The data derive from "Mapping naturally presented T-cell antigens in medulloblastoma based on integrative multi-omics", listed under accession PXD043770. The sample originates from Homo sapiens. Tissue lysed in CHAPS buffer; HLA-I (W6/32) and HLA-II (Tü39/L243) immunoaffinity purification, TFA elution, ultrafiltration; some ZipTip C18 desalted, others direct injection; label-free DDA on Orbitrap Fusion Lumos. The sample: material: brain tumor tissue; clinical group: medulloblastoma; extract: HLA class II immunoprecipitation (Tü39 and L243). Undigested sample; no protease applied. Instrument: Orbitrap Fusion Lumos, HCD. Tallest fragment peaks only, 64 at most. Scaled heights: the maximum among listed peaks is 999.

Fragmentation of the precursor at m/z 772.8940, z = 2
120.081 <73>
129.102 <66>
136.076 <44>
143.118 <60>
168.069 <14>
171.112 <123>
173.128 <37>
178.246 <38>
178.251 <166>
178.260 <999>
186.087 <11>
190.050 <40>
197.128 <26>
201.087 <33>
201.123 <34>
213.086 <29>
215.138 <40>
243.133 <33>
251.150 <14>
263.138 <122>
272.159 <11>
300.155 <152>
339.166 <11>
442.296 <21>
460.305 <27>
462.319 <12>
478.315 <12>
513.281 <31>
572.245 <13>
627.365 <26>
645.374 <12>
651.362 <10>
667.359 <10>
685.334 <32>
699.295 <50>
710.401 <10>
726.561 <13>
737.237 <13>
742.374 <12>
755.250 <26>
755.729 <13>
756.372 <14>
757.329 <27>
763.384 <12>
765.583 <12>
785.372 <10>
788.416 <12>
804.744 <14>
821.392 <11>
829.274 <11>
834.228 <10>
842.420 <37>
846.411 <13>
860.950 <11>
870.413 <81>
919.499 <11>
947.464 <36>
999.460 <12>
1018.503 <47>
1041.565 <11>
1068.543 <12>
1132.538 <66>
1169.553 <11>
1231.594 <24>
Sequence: VAEINATM(ox)SVHLPF
Estimated confidence: 99%
Modified residues: oxidation on M8 | Chemical formula: C69H109N17O21S | Calculated monoisotopic mass: 1543.7705 Da | Mass error: +1.9 ppm | Cleavages seen: 8 of 13 | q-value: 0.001 | From protein: Septin-11 (SEPTIN11, Q9NVA2) | Position in protein: 221-234 | Taxon: Homo sapiens | Precursor neutral mass: 1543.773 Da | Residues whose order the peaks leave open: V1-A2, T7-V10, P13-F14
Peaks accounted for: 120.081 F immonium, 143.118 a2, 171.112 b2, 263.138 y2, 272.159 a3, 300.155 b3, 513.281 y4, 947.464 y8, 1018.503 y9, 1068.543 y10-CH4SO, 1132.538 y10, 1169.553 b11